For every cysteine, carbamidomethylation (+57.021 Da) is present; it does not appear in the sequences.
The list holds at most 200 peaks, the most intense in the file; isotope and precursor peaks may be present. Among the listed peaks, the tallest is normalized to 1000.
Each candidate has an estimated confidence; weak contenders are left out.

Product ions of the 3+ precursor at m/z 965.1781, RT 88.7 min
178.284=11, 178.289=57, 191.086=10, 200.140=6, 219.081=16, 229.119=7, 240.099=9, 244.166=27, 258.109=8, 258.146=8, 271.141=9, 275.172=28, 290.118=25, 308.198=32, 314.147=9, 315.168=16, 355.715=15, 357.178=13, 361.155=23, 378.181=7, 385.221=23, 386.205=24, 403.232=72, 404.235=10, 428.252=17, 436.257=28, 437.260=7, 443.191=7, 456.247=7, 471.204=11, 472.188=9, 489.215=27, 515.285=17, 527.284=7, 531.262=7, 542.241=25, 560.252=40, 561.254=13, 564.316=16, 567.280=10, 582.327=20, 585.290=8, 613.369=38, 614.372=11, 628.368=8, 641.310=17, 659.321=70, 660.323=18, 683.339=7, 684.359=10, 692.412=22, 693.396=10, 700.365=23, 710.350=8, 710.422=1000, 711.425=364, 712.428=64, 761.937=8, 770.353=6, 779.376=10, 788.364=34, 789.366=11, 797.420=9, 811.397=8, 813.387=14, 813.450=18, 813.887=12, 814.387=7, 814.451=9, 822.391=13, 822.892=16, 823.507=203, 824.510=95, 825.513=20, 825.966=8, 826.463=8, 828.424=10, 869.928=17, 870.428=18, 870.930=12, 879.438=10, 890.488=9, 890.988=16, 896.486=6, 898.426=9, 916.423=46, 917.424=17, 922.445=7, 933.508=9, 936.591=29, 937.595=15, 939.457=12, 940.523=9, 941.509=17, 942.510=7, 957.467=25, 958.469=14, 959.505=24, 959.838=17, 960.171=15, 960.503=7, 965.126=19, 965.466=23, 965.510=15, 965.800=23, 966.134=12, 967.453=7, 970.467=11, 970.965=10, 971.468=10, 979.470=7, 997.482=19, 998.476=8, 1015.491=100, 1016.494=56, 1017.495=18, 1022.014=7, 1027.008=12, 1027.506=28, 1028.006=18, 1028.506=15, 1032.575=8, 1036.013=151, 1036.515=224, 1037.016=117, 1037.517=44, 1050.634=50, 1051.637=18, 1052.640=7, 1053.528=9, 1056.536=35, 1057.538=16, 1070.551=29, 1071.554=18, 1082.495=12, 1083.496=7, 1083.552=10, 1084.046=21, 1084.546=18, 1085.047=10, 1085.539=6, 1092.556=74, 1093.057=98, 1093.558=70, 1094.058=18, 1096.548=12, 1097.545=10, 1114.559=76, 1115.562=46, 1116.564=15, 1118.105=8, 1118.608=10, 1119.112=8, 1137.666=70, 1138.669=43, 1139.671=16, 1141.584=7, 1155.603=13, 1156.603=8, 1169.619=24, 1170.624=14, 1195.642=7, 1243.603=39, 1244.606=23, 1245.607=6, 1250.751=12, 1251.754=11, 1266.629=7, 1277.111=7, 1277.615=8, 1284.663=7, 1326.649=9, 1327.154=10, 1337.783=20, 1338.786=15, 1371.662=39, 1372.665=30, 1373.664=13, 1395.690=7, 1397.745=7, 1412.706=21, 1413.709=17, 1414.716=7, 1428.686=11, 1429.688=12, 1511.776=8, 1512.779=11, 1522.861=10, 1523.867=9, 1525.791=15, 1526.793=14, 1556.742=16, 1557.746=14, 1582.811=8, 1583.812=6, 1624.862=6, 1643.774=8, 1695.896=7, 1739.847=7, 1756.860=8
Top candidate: SMAAQAVEQVVEQGQSLSNILPPLQQK
Certainty: firm
Mods: none
Calculated monoisotopic mass: 2892.5015 Da
Precursor error: +3.8 ppm
Backbone bonds with an ion: 23 of 26
Protein's organism: Escherichia coli
Observed mass: 2892.512 Da
Fragment matches: 710.422 (y6) | 711.425 (y6 isotope) | 823.507 (y7) | 1015.491 (b10) | 824.510 (y7 isotope) | 1114.559 (b11) | 403.232 (y3) | 1137.666 (y10) | 659.321 (b7) | 712.428 (y6 2nd isotope) | 1016.494 (b10 isotope) | 1050.634 (y9) | 916.423 (b9) | 1115.562 (b11 isotope) | 1138.669 (y10 isotope) | 560.252 (b6) | 1371.662 (b13) | 1243.603 (b12) | 613.369 (y5) | 788.364 (b8) | 308.198 (int(LPP)) | 1372.665 (b13 isotope) | 936.591 (y8) | 275.172 (y2) | 436.257 (int(PPLQ)) | 489.215 (b5) | 290.118 (b3) | 542.241 (b6-H2O) | 386.205 (y3-NH3) | 959.505 (parent-NH3³⁺) | 385.221 (y3-H2O) | 1244.606 (b12 isotope) | 361.155 (b4) | 825.513 (y7 2nd isotope) | 1337.783 (y12) | 997.482 (b10-H2O) | 660.323 (b7 isotope) | 1017.495 (b10 2nd isotope) | 1051.637 (y9 isotope) | 641.310 (b7-H2O) | 428.252 (int(LSNI)) | 959.838 (parent-NH3³⁺ isotope) | 917.424 (b9 isotope) | 315.168 (int(LSN)) | 1139.671 (y10 2nd isotope) | 219.081 (b2) | 1556.742 (b15) | 564.316 (int(PPLQQ)) | 890.988 (y16²⁺ isotope) | 937.595 (y8 isotope) | 1116.564 (b11 2nd isotope) | 960.171 (parent-NH3³⁺ 2nd isotope) | 355.715 (y6²⁺) | 1338.786 (y12 isotope) | 1557.746 (b15 isotope) | 1373.664 (b13 2nd isotope) | 357.178 (int(VEQ)) | 561.254 (b6 isotope) | 1250.751 (y11) | 1429.688 (b14 isotope) | 1096.548 (b11-H2O) | 1251.754 (y11 isotope) | 1428.686 (b14) | 614.372 (y5 isotope) | 789.366 (b8 isotope) | 471.204 (b5-H2O) | 1118.608 (y20²⁺ isotope) | 191.086 (a2) | 693.396 (y6-NH3) | 1522.861 (y14) | 1097.545 (b11-H2O isotope) | 404.235 (y3 isotope) | 1523.867 (y14 isotope) | 890.488 (y16²⁺) | 472.188 (b5-NH3) | 314.147 (int(QGQ)) | 240.099 (int(EQ-H2O)) | 271.141 (int(AAQ)) | 258.146 (y2-NH3) | 1643.774 (b16) | 761.937 (y14²⁺) | 1118.105 (y20²⁺) | 1119.112 (y20²⁺ 2nd isotope) | 258.109 (int(EQ)) | 825.966 (y15²⁺) | 1756.860 (b17) | 826.463 (y15²⁺ isotope) | 960.503 (parent-NH3³⁺ 3rd isotope) | 1052.640 (y9 2nd isotope) | 229.119 (int(VE)) | 437.260 (int(PPLQ) isotope) | 1739.847 (b17-NH3) | 456.247 (int(VEQV)) | 443.191 (int(EQGQ)) | 1245.607 (b12 2nd isotope) | 770.353 (b8-H2O)

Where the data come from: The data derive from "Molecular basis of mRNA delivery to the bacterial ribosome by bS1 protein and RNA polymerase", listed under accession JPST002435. The sample analysed here came from Escherichia coli. Proteolysis was carried out with trypsin. Peptides were fragmented with HCD and the spectra were recorded on Orbitrap Fusion Lumos.